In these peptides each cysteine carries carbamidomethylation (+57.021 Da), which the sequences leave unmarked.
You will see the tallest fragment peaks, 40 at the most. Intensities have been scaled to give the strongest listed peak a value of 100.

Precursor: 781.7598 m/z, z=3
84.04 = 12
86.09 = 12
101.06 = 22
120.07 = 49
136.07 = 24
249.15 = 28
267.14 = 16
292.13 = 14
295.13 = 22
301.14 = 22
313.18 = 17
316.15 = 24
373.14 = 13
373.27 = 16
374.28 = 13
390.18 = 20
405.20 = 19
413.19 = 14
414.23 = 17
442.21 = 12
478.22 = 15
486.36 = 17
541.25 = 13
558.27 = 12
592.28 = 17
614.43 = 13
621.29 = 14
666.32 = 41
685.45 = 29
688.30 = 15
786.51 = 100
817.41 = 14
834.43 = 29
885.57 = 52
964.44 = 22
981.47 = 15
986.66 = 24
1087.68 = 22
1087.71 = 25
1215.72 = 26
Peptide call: LYQFNPAFFQTTVTAQILLK, probability 99%
Modifications: none | Molecular formula: C113H171N25O29 | Calculated monoisotopic mass: 2342.2675 Da | Bond coverage: 12 of 19 | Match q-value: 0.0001 | From protein: Eukaryotic translation initiation factor 3 subunit K (EIF3K, Q9UBQ5) | Protein positions: 53-72 | Species: Homo sapiens | Measured neutral mass: 2342.258 Da | Residues whose order the peaks leave open: L1-Q3, F4-N5, P6-A7, L18-K20
Fragment ions: 373.27 (y3) | 486.36 (y4) | 614.43 (y5) | 685.45 (y6) | 786.51 (y7) | 885.57 (y8) | 1087.68 (y10) | 1215.72 (y11) | 405.20 (b3) | 666.32 (b5) | 834.43 (b7) | 981.47 (b8) | 964.44 (b8-NH3) | 292.13 (internal YQ) | 313.18 (internal AQI) | 390.18 (internal QFN) | 414.23 (internal TAQI)

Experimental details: The analysed material came from Homo sapiens. Experimental condition: strain: induced pluripotent stem cell line 606A1, passage 46; material: cell lysate. Digested with trypsin. The spectra were recorded on TripleTOF 5600.